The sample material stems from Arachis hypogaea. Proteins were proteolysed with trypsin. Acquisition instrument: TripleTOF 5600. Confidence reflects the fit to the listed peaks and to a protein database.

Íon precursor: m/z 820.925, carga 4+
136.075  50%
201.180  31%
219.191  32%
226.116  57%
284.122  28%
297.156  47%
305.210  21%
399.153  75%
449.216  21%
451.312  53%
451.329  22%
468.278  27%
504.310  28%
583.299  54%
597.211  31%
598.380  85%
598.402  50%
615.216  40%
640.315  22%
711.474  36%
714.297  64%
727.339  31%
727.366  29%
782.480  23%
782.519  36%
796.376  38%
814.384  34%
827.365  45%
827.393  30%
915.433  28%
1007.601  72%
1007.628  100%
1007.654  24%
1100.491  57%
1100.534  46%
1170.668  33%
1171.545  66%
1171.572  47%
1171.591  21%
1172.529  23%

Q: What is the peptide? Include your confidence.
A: [iTRAQ8plex]-YDGSSTGQAPGEDSEVILYPQAIFK[iTRAQ8plex] [confident]

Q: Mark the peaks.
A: 136.075 (imm Y) | 226.116 (internal-PQ) | 284.122 (internal-PGE) | 297.156 (internal-QAP) | 305.210 (cleaved tag) | 451.312 (y1) | 468.278 (b1) | 504.310 (y6++) | 583.299 (b2) | 598.380 (y2) | 640.315 (b3) | 711.474 (y3) | 727.366 (b4) | 782.519 (y4) | 796.376 (b5-H2O) | 814.384 (b5) | 915.433 (b6) | 1007.628 (y6) | 1100.534 (b8) | 1170.668 (y7) | 1171.545 (b9)

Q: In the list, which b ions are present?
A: b1, b2, b3, b4, b5, b6, b8 and b9.

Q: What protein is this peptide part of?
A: Glutamine synthetase (Ahy_A04g021317, A0A445DJX1), residues 115 to 139 (shared; other genes: 4).

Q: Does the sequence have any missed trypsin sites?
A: There are none.

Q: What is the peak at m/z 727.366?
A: For m/z 727.366, the assignment is b4: the first 4 residues (YDGS), charge 1+.